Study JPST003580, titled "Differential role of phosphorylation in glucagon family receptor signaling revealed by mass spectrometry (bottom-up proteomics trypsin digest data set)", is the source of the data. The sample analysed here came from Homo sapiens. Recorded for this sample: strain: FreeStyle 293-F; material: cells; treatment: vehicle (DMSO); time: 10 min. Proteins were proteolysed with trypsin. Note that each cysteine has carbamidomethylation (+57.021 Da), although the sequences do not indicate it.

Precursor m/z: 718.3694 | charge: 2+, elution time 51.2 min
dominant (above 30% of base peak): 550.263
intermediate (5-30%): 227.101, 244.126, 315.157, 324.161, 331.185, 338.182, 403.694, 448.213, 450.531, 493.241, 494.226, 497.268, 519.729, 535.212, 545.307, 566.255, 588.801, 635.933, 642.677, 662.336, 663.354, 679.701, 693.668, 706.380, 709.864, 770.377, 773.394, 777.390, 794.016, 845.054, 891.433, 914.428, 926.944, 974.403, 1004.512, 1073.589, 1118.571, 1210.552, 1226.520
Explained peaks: 338.182 y2+, 545.307 b5+, 550.263 y4+, 663.354 y5+, 709.864 precursor-NH3++, 773.394 b7+, 777.390 y6+, 891.433 y7+, 1004.512 y8+, 1118.571 y9+
First choice: AFVNLNNIPDYR - 99%
Modifications: none; Monoisotopic mass: 1434.7256 Da; Error: -0.9 ppm; Share of listed intensity explained: 40%; Backbone bonds with an ion: 7 of 11; Protein: Exportin-5 (XPO5, Q9HAV4); Location: 876-887; Species: Homo sapiens; Observed mass: 1434.724 Da; Termini: one end was not made by the enzyme